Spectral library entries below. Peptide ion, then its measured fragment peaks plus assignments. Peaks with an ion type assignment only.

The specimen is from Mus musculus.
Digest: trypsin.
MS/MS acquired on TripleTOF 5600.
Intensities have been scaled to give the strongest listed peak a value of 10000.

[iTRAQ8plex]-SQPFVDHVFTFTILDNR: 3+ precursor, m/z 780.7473
m/z=978.526, I=10000 b6
m/z=289.164, I=6948 y2
m/z=110.072, I=6943 H immonium
m/z=520.298, I=6470 b2
m/z=1126.596, I=5845 y9
m/z=979.513, I=4287 y8
m/z=392.246, I=3845 b1
m/z=1225.653, I=3052 y10
m/z=863.482, I=2290 b5
m/z=502.298, I=2067 b2-H2O
m/z=596.285, I=1874 PFVDH internal
m/z=253.092, I=1831 DH internal
m/z=731.409, I=1831 y6
m/z=960.498, I=1616 b6-H2O
m/z=1362.718, I=1532 y11
m/z=352.164, I=1526 VDH internal
m/z=878.480, I=1377 y7
m/z=764.418, I=1373 b4
m/z=1477.738, I=1373 y12
m/z=492.302, I=1221 a2
m/z=1115.578, I=1069 b7
m/z=736.432, I=1068 a4
m/z=1108.599, I=958 y9-H2O
Chance of being right: 99%

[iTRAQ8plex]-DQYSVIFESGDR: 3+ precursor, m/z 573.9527
m/z=710.312, I=10000 y6
m/z=420.236, I=9550 b1
m/z=548.295, I=8884 b2
m/z=780.380, I=7124 b4-H2O
m/z=136.075, I=6768 Y immonium
m/z=823.387, I=6574 y7
m/z=434.198, I=6407 y4
m/z=175.119, I=5212 y1
m/z=563.243, I=3496 y5
m/z=798.392, I=3042 b4
m/z=711.366, I=2646 b3
m/z=158.091, I=1741 y1-NH3
m/z=273.121, I=1479 y2-NH3
m/z=417.171, I=1479 y4-NH3
m/z=249.123, I=1246 FE-CO internal
m/z=897.468, I=1221 b5
m/z=277.119, I=1129 FE internal
m/z=869.461, I=1128 a5
m/z=520.298, I=1084 a2
m/z=683.365, I=1080 a3
m/z=922.476, I=1077 y8
m/z=330.141, I=1071 y3-NH3
m/z=545.224, I=1031 y5-H2O
m/z=305.210, I=987 intact tag
m/z=1009.482, I=963 y9
m/z=1010.542, I=920 b6
m/z=879.454, I=872 b5-H2O
m/z=770.398, I=843 a4
m/z=347.164, I=726 y3
Chance of being right: 99%

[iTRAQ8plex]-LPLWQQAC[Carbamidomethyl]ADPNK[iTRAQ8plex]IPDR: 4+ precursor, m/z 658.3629
m/z=418.300, I=10000 b1
m/z=159.092, I=7446 W immonium
m/z=628.435, I=5952 b3
m/z=175.118, I=4316 y1
m/z=1143.684, I=2517 y7
m/z=387.202, I=2386 y3
m/z=1560.819, I=2328 y11
m/z=814.508, I=1487 b4
m/z=1329.765, I=1451 y9
m/z=656.375, I=1449 y9-H2O++
m/z=482.266, I=1439 y4-H2O
m/z=515.342, I=1262 b2
Chance of being right: 99%